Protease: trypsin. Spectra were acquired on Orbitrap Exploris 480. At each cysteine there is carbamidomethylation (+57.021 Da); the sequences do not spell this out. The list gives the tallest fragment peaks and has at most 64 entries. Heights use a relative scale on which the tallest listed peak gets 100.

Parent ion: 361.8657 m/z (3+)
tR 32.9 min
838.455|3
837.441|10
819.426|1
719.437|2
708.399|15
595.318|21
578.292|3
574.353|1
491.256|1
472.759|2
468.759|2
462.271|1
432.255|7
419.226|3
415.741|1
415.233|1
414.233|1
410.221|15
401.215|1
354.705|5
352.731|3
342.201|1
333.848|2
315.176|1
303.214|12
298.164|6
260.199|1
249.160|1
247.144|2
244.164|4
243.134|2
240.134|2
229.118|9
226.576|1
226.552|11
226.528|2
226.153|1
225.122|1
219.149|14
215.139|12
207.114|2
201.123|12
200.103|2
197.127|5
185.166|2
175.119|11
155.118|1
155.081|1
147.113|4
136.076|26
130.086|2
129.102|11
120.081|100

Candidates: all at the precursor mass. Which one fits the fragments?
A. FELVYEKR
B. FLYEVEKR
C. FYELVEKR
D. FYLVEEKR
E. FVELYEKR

E, FVELYEKR.

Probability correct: 0.99
Ions assigned:
imm. F: 120.081
imm. Y: 136.076
y(1)+: 175.119
int VE-CO: 201.123
int EL-CO: 215.139
a(2)+: 219.149
int EL-H2O: 225.122
int VE: 229.118
int EL: 243.134
b(2)+: 247.144
y(4)++: 298.164
y(2)+: 303.214
int VEL: 342.201
y(5)++: 354.705
y(6)-H2O++: 410.221
y(3)-NH3+: 415.233
y(6)++: 419.226
y(3)+: 432.255
y(7)++: 468.759
y(4)-NH3+: 578.292
y(4)+: 595.318
y(5)+: 708.399
y(6)-H2O+: 819.426
y(6)+: 837.441